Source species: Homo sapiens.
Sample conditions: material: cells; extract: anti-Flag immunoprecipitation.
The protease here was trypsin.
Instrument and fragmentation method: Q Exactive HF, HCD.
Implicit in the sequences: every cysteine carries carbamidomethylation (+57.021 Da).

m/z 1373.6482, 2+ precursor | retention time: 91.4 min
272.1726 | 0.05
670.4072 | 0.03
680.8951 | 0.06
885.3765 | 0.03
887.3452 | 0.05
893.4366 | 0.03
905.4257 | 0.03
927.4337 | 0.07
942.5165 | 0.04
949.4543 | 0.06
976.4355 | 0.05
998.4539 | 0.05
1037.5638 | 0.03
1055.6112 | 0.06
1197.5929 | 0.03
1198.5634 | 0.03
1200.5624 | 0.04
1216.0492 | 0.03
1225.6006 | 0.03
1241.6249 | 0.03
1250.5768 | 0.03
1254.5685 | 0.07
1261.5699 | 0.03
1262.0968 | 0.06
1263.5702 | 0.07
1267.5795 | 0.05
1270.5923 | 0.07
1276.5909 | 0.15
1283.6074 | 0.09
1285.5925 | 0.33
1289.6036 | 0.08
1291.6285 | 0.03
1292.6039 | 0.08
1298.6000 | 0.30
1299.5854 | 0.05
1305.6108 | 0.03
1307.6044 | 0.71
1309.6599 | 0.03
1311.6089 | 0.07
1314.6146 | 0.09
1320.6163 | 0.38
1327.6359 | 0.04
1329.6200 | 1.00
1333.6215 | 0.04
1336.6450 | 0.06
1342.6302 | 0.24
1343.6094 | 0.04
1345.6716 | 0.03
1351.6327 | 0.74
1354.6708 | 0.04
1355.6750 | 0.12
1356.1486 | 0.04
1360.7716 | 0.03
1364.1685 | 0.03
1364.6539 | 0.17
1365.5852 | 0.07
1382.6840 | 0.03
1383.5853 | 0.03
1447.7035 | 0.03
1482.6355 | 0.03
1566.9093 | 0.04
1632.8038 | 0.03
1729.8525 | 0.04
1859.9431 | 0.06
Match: LTTPTYGDLNHLVSATMSGVTTCLR with a calcium ion in place of two protons (+37.947 Da); the site is not settled [35%]
Annotation: b(8) (887.3452), y(8) (893.4366), b(17) 2+ (927.4337), y(18)-NH3 2+ (998.4539), y(22) 2+ (1216.0492), y(12) (1283.6074), p-H2O 2+ (1364.6539), y(13) (1382.6840), y(15) (1632.8038), y(16)-NH3 (1729.8525), y(17) (1859.9431)